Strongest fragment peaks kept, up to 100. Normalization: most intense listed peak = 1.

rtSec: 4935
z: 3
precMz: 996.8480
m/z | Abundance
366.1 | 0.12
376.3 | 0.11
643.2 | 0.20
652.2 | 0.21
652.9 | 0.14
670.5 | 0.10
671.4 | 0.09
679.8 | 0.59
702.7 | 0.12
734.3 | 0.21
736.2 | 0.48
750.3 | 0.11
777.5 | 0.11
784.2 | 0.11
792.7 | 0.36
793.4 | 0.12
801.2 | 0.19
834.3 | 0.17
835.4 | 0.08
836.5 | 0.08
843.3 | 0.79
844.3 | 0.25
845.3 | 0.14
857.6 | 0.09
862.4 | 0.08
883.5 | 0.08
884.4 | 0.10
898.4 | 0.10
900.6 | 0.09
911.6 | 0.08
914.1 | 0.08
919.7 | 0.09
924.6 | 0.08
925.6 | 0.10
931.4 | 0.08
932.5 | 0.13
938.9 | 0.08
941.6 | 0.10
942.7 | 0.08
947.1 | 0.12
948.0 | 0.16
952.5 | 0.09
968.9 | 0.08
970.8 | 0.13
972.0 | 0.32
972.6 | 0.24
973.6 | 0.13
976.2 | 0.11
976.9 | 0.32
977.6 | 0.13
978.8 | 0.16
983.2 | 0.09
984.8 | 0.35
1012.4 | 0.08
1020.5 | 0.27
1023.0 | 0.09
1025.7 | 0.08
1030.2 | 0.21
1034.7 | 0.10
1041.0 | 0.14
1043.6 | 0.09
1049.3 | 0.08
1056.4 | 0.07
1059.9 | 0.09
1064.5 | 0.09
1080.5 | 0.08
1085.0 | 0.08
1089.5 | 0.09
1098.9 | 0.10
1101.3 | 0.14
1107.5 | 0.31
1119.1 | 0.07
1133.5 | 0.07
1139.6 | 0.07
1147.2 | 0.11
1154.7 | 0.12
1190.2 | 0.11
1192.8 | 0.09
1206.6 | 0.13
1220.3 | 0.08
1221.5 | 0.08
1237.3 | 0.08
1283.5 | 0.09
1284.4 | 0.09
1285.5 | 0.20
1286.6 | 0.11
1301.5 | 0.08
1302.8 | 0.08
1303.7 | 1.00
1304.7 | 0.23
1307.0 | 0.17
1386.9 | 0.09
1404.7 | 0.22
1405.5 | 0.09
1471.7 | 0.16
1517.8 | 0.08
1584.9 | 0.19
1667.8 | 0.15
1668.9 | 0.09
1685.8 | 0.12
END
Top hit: [TMT6plex]-GSPSY[Phospho]TQASLGLLTPVSGTQEQTK[TMT6plex]
Assignment confidence: likely, 80%
Competing matches: [TMT6plex]-GS[Phospho]PSYTQASLGLLTPVSGTQEQTK[TMT6plex] (unlikely, 15%)
The site of the modification is ambiguous.
Taxon: Homo sapiens
Labelled peaks (best match):
1303.7 y(10)
843.3 b(14)++
679.8 b(11)++
736.2 b(12)++
792.7 b(13)++
984.8 b(17)++
1107.5 y(8)
1020.5 y(7)
1304.7 y(10) isotope
1404.7 y(11)
734.3 y(4)
801.2 b(5)
1307.0 b(23)++
1471.7 b(12)
932.5 b(16)-H2O++
1206.6 y(9)
1685.8 b(14)
376.3 y(1)
941.6 b(16)++
1064.5 b(19)++
1089.5 y(8)-H2O
1192.8 b(21)++
1283.5 b(10)-H2O
1301.5 b(10)
1517.8 y(12)
862.4 y(5)
1012.4 b(7)-H2O
1119.1 b(20)-H2O++

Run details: The analysed material came from Homo sapiens. The study examines how short (3 h) amino acid withdrawal remodels the phosphoproteome of cytosolic and nuclear fractions of HEK293T cells. Fractionated samples from fed and starved cells were combined by TMT labelling, enriched for phosphopeptides and split into high-pH fractions. The sample: strain: HEK293T; material: cells; extract: phosphopeptide enrichment (Fe-NTA); fraction: 6. Cleavage enzyme: trypsin. Which instrument and fragmentation? Orbitrap Fusion Lumos and CID. Low-resolution MS/MS; allow 0.5 m/z on fragment masses.